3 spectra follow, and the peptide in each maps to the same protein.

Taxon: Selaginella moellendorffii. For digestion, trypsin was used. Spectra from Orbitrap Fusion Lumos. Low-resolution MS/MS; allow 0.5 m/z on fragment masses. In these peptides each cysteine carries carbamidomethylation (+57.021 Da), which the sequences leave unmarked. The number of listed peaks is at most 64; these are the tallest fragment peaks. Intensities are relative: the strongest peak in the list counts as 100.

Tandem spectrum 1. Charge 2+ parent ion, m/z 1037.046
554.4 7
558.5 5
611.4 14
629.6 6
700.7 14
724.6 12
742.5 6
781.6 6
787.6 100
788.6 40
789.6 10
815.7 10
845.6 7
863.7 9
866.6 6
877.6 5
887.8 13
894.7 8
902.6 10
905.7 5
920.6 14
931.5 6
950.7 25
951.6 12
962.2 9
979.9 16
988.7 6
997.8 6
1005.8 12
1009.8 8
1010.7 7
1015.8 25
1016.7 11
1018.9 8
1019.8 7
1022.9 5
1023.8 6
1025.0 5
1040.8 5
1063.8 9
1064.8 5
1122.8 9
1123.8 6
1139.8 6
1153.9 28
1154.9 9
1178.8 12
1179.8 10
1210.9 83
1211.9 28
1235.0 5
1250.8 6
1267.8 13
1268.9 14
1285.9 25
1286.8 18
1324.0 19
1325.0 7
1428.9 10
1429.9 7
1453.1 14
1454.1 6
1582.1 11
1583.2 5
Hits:
  YQSIEELGLPQDAAQGLLK - 99%
Interpreted peaks: 1210.9 [y12], 1211.9 [y12 M+1], 1153.9 [y11], 1015.8 [b9-H2O], 1324.0 [y13], 700.7 [y7], 920.6 [b8], 1453.1 [y14], 1005.8 [a9], 1582.1 [y15], 902.6 [b8-H2O], 815.7 [y8], 863.7 [b7], 1154.9 [y11 M+1], 1325.0 [y13 M+1], 845.6 [b7-H2O], 1023.8 [y10-NH3], 629.6 [y6], 1454.1 [y14 M+1], 1583.2 [y15 M+1], 558.5 [y5], 1040.8 [y10], 1022.9 [y10-H2O]

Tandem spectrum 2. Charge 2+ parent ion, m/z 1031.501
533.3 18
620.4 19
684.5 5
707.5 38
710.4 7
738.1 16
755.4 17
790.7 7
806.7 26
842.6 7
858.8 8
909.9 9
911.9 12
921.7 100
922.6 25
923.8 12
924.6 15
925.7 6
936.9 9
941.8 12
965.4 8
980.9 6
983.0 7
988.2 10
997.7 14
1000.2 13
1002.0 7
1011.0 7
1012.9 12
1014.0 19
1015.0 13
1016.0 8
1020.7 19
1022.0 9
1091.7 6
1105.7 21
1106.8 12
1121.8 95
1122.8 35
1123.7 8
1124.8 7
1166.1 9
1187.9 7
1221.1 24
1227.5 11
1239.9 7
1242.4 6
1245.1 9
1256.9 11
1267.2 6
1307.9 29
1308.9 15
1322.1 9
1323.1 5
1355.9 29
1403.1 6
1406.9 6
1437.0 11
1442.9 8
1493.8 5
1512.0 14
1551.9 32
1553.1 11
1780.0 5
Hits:
  SPVNLDESVTVDVSSPSSSR - 99%
Interpreted peaks: 921.7 [y9], 1121.8 [y11], 707.5 [y7], 1122.8 [y11 M+1], 1551.9 [y15], 1355.9 [b13], 1307.9 [y13], 806.7 [y8], 922.6 [y9 M+1], 620.4 [y6], 1020.7 [y10], 533.3 [y5], 755.4 [b7], 1308.9 [y13 M+1], 924.6 [b9-NH3], 1512.0 [b15-H2O], 941.8 [b9], 1553.1 [y15 M+1], 1437.0 [y14], 1256.9 [b12], 988.2 [y19^2], 1442.9 [b14], 842.6 [b8], 1239.9 [b12-NH3], 925.7 [b9-NH3 M+1]

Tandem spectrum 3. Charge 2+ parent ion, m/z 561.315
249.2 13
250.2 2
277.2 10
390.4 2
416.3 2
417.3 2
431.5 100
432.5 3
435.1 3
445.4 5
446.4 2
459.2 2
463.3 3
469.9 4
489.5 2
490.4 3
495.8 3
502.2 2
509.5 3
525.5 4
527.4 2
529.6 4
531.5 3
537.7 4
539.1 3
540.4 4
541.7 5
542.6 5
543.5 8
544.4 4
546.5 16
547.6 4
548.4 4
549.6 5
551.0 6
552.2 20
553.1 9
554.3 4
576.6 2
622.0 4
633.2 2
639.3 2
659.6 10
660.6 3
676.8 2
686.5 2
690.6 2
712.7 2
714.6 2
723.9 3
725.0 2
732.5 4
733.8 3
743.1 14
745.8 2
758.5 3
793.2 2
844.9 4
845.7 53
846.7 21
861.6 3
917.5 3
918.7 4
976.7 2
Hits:
  YISVLGVENK - 99%
Interpreted peaks: 845.7 [y8], 846.7 [y8 M+1], 546.5 [y5], 249.2 [a2], 659.6 [y6], 277.2 [b2], 445.4 [b4-H2O], 732.5 [b7], 547.6 [y5 M+1], 463.3 [b4], 861.6 [b8], 758.5 [y7], 660.6 [y6 M+1], 390.4 [y3], 489.5 [y4], 576.6 [b5], 714.6 [b7-H2O], 446.4 [b4-H2O M+1]

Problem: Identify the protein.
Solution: PsbP C-terminal domain-containing protein (SELMODRAFT_47401, D8S758).

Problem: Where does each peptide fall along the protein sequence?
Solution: SPVNLDESVTVDVSSPSSSR (33-52), YQSIEELGLPQDAAQGLLK (53-71), YISVLGVENK (137-146).

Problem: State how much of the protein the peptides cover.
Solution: Sequence coverage: 49/179 residues, 27%.